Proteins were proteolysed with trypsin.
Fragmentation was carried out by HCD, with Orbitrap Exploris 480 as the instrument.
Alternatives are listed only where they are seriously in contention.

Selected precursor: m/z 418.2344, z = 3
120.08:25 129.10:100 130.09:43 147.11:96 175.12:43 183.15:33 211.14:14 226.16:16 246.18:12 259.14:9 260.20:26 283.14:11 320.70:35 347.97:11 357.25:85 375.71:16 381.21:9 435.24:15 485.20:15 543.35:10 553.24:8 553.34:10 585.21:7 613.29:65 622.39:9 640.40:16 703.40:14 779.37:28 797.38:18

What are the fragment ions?
147.11 = y(1) +K, 260.20 = y(2) +L, 357.25 = y(3) +P, 543.35 = y(5) +SV, 640.40 = y(6) +P, 320.70 = y(6) 2+, 226.16 = b(2) +KP, 613.29 = b(6), 797.38 = b(8) +PS, 129.10 = y(1)-H2O, 130.09 = y(1)-NH3, 622.39 = y(6)-H2O, 779.37 = b(8)-H2O, 183.15 = internal PL-CO, 211.14 = internal PL, 283.14 = internal PNA, 381.21 = internal PSVP, 485.20 = internal PNASD

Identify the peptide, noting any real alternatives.
KPNASDPSVPLK (0.99)

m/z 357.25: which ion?
m/z 357.25 is identified as y(3), representing the last 3 residues (PLK), charge 1+.